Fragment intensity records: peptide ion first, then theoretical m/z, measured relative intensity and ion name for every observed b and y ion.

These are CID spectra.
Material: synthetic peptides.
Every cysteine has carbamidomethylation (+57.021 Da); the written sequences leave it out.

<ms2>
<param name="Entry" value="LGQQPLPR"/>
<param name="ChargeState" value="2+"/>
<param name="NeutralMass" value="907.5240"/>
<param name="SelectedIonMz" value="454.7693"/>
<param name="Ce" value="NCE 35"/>
<mz>795.447 738.426 734.420 637.367 610.367 524.283 482.309 427.230 398.227 385.256 369.716 305.687 299.171 272.172 241.658 175.119 171.113</mz>
<intensity>76 23 9 159 288 14 999 416 28 26 140 4 150 305 25 20 25</intensity>
<assignment>"y7" "y6" "b7" "b6" "y5" "b5" "y4" "b4" "y7^2" "y3" "y6^2" "y5^2" "b3" "y2" "y4^2" "y1" "b2"</assignment>
</ms2>

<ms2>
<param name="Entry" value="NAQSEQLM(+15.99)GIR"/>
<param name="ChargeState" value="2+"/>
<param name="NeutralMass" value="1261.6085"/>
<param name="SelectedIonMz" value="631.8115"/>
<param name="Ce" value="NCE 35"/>
<mz>1088.504 1077.536 975.420 949.477 918.399 862.445 771.363 733.403 658.279 605.344 574.790 539.271 530.221 492.260 475.242 431.726 401.178 367.205 345.224 314.146 288.203 186.087</mz>
<intensity>664 191 41 999 295 346 209 420 107 470 184 781 472 418 5 11 86 20 546 208 48 26</intensity>
<assignment>"b10" "y9" "b9" "y8" "b8" "y7" "b7" "y6" "b6" "y5" "y10^2" "y9^2" "b5" "y4" "y8^2" "y7^2" "b4" "y6^2" "y3" "b3" "y2" "b2"</assignment>
</ms2>

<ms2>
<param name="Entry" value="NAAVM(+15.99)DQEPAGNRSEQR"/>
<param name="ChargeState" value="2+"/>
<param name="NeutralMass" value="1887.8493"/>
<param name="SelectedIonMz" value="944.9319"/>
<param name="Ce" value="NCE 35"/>
<mz>1714.745 1586.686 1386.636 1370.612 1271.609 1214.511 1143.550 1100.468 1014.508 972.409 917.455 887.910 875.356 857.876 852.392 846.418 816.873 793.847 767.339 746.314 729.326 685.810 675.353 636.308 618.255 519.252 507.757 503.228 432.220 356.193 303.178</mz>
<intensity>17 80 4 20 167 3 27 6 247 10 16 17 60 35 39 7 16 17 4 6 15 9 3 999 64 37 83 2 16 8 98</intensity>
<assignment>"b16" "b15" "y12" "b13" "y11" "b12" "y10" "b11" "y9" "b9" "y8" "y16^2" "b8" "b16^2" "y15^2" "y7" "y14^2" "b15^2" "y13^2" "b7" "b14^2" "b13^2" "y5" "y11^2" "b6" "y4" "y9^2" "b5" "y3" "b4" "y2"</assignment>
</ms2>